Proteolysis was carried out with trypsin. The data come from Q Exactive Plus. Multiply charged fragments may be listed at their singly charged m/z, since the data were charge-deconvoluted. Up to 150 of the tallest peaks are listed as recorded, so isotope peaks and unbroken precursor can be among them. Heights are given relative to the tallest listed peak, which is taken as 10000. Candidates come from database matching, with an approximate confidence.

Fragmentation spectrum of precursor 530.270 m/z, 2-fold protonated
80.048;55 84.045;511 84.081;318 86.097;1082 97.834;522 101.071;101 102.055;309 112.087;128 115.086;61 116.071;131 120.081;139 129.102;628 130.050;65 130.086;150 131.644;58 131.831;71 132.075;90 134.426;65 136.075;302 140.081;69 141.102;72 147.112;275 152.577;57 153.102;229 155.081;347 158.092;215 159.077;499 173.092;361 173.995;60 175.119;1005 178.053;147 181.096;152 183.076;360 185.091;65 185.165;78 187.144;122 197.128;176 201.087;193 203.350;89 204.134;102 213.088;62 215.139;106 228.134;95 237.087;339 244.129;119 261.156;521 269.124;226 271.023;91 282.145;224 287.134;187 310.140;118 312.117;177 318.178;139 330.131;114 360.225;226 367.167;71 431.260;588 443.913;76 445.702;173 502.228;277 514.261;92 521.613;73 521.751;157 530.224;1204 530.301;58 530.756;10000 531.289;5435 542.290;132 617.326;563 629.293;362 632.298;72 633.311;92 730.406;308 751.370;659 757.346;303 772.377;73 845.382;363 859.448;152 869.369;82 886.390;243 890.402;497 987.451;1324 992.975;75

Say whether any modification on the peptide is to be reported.
Yes, the peptide has carbamidomethylation on E5.

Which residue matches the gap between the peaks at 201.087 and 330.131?
The step is 129.044; glutamate (E) has residue mass 129.043 and matches it.

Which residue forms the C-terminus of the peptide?
Lysine, symbol K.

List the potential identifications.
EAELE[Carbamidomethyl]AVNK (90%)

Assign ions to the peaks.
immonium L/I at 86.097, y1-18 at 129.102, y4 at 431.260, y5 at 617.326, y2 at 261.156, immonium E-18 at 84.045, a2 at 173.092, b2-18 at 183.076, immonium K-17 at 84.081, a1 at 102.055, y6 at 730.406, y1 at 147.112, y3 at 360.225, b2 at 201.087, b3-18 at 312.117, precursor-17^2 at 521.751, y7 at 859.448, y1-17 at 130.086, y2-17 at 244.129, b3 at 330.131

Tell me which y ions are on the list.
y1, y2, y3, y4, y5, y6 and y7.

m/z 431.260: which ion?
For m/z 431.260, the assignment is y4: the last 4 residues (AVNK), charge 1+.

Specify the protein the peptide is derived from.
Putative auto-transporter adhesin, head GIN domain (SAMN05444388_101928, A0A1M5HMU5), residues 55 to 63.

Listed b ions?
b2 and b3.